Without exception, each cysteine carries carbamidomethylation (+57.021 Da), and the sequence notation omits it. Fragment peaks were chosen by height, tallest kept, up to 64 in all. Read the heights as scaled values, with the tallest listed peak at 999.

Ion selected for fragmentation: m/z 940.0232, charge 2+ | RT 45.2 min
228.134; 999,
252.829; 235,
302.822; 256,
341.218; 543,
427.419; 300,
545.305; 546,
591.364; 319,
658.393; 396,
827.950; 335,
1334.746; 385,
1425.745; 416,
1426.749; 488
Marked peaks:
y4	545.305
y5	658.393
y12	1425.745
b2	228.134
b3	341.218
b5	591.364
b12	1334.746
y12 isotope	1426.749
Ranking:
  VQLLHSQNTSLINQK[Formyl]K, 0.40
Precursor neutral mass: 1878.032 Da

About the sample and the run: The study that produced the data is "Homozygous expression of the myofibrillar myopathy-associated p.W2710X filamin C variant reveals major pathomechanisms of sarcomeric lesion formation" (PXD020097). This one is from Mus musculus. Sample details: material: soleus muscle fiber sarcoplasm, laser-microdissected; extract: tryptic digest. Digestion of the proteins employed trypsin. Recorded on Q Exactive.